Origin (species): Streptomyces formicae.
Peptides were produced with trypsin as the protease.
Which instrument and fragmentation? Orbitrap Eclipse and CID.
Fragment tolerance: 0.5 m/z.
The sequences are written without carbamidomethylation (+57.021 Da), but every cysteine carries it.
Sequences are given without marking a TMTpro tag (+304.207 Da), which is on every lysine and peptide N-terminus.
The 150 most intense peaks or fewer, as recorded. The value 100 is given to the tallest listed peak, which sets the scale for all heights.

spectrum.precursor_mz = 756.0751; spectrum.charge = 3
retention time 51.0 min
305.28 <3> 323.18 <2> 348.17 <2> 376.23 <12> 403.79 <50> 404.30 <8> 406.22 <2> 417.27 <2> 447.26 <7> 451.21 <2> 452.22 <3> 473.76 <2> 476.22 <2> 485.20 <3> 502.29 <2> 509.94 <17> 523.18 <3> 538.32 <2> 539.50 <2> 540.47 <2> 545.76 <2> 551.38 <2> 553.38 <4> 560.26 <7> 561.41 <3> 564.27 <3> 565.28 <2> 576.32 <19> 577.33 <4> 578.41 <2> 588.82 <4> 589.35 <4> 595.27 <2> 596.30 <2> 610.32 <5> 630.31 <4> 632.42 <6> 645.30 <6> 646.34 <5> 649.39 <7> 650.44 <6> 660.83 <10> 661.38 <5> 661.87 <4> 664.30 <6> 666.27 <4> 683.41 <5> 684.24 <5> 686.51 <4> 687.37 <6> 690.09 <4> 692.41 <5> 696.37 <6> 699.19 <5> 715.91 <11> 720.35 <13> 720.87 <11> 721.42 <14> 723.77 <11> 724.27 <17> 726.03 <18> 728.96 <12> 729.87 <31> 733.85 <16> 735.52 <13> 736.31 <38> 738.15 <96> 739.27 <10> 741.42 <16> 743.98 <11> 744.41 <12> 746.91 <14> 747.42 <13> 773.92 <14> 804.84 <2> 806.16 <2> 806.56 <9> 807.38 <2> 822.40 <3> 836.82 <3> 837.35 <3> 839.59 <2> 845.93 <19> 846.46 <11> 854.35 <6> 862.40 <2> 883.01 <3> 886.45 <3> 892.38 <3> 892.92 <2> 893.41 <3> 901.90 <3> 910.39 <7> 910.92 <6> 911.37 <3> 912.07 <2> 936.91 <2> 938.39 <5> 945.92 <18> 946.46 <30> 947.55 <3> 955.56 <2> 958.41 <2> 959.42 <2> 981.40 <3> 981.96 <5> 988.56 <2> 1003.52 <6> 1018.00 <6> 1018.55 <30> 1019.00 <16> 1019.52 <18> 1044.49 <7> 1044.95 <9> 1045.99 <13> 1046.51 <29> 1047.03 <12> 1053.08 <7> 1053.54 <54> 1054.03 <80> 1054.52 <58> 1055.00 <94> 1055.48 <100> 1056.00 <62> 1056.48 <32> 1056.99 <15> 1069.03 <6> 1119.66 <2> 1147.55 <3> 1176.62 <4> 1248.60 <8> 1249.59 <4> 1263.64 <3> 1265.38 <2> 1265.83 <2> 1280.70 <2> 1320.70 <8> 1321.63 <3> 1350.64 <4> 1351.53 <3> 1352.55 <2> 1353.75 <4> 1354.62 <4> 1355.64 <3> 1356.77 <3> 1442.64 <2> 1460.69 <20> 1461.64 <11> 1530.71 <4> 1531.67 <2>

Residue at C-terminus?
R (arginine).

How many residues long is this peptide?
17 residues.

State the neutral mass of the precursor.
It is 2265.203 Da, since (m/z − 1.00728) × 3 gives that value.

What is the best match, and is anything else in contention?
1. AAECPLGSGTPDAAGKR (0.99)

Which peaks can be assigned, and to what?
376.23 b1 | 403.79 y5(2+) | 447.26 b2 | 509.94 y7(2+) | 560.26 y8(2+) | 576.32 b3 | 577.33 b3 13C | 588.82 y9(2+) | 632.42 y10(2+) | 660.83 y11(2+) | 735.52 y4 | 736.31 b4 | 806.56 y5 | 807.38 y5 13C | 845.93 y14(2+) | 945.92 y16(2+) | 946.46 b6 | 947.55 b6 13C | 1003.52 b7 | 1018.55 y7 | 1046.51 b16(2+) | 1119.66 y8 | 1147.55 b9 | 1176.62 y9 | 1248.60 b10 | 1249.59 b10 13C | 1263.64 y10 | 1320.70 y11 | 1321.63 y11 13C | 1460.69 b12 | 1461.64 b12 13C

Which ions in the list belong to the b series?
b1, b2, b3, b4, b6, b7, b9, b10, b12 and b16.